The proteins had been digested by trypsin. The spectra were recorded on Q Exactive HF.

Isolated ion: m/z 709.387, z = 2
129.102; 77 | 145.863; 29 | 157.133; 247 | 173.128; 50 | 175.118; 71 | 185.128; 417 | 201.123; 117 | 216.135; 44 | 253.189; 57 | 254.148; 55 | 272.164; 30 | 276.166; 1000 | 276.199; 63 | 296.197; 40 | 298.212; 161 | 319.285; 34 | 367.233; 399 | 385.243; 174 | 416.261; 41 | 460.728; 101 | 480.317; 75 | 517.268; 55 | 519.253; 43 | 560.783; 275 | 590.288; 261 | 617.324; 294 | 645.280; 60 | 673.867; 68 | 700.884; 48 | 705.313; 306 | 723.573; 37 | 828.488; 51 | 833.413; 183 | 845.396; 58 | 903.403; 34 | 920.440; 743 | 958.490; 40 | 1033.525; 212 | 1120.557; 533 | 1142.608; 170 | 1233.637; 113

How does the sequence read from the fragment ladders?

The precursor appears at m/z 709.387 with charge 2+; its neutral mass is 1416.759 Da.

y ions in order from the C-terminus, measured from water plus a proton (19.018):
y1 175.118: +156.100 = R
y2 276.166: +101.048 = T
y4 519.253: +243.087 = tentatively D + Q, or E + N, or G + W, order unknown
y5 590.288: +71.035 = A
y6 705.313: +115.025 = D
y7 833.413: +128.100 = K
y8 920.440: +87.027 = S
y9 1033.525: +113.085 = L/I
y10 1120.557: +87.032 = S
y11 1233.637: +113.080 = L/I
From the final y ion to the full peptide (MH+): 184.13 = tentatively A + L/I, order unknown

The b ions, taken from the N-terminus, build up from a proton (1.007):
b2 185.128: +184.121 = tentatively A + L/I, order unknown
b3 298.212: +113.084 = L/I
b4 385.243: +87.031 = S
b(n) 828.488: +443.245 = an open gap
b(n) 1142.608: +314.120 = tentatively Q + W, order unknown
The last b ion falls 257.15 short of MH+ minus water, which corresponds to tentatively E + K, or R + T, order unknown

Sequence with mass gaps: [gap 184.121]LSLSKDA[gap 243.087]TR. L = Leu or Ile.

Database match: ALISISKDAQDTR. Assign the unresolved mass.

- AL: calculated 184.121, observed 184.121
- QD: calculated 243.086, observed 243.087
Peptide mass: 1416.757 Da (calculated).

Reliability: 99%
Labelled peaks: {"a(2)": 157.133, "internal IS-CO": 173.128, "y(1)": 175.118, "b(2)": 185.128, "internal IS": 201.123, "internal SK": 216.135, "y(2)": 276.166, "b(3)": 298.212, "b(4)-H2O": 367.233, "b(4)": 385.243, "y(8)++": 460.728, "b(5)-H2O": 480.317, "y(9)++": 517.268, "y(4)": 519.253, "y(10)++": 560.783, "y(5)": 590.288, "y(11)++": 617.324, "y(12)++": 673.867, "y(6)": 705.313, "b(8)": 828.488, "y(7)": 833.413, "y(8)-NH3": 903.403, "y(8)": 920.440, "y(9)": 1033.525, "y(10)": 1120.557, "b(11)": 1142.608, "y(11)": 1233.637}